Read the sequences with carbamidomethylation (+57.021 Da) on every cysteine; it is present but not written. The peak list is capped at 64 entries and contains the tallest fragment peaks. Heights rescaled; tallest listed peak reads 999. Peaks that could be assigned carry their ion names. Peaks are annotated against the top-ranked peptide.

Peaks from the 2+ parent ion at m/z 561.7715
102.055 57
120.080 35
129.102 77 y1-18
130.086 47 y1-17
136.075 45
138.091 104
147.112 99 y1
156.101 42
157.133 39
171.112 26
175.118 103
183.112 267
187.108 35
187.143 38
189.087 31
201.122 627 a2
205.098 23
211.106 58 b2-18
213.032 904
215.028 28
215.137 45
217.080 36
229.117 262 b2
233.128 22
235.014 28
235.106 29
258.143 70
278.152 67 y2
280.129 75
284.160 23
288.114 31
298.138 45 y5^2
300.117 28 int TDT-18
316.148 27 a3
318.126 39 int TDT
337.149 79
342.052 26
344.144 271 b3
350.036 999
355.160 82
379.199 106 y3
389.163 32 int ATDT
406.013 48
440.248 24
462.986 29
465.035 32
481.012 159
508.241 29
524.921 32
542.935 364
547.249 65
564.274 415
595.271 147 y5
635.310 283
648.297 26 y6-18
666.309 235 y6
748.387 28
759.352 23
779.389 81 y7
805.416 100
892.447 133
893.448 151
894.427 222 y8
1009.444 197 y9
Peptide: IDDLATDTMK
Confidence: very strong
Next best: -
Formula: C46H79N11O19S | Precursor error: +0.9 ppm | Bonds covered: 8 of 9 | Protein: Dolichyl-diphosphooligosaccharide--protein glycosyltransferase subunit STT3 (DASC09_000520, A0AAV5QD96) | Position in protein: 624-633 | Observed mass: 1121.528 Da

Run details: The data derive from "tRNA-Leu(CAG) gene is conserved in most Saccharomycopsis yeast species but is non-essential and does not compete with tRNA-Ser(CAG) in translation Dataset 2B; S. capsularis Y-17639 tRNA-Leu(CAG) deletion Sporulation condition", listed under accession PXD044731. This one is from Saccharomycopsis capsularis. Sample details: strain: NRRL Y-17639; genotype: tRNA-Leu(CAG) deletion; material: cells; treatment: sporulation condition; medium: YM agar; time: 24 days at 25 °C. Digestion was done with trypsin. Run on Q Exactive. These are deconvoluted peaks, so an ion of higher charge, the precursor included, can appear at its 1+ m/z.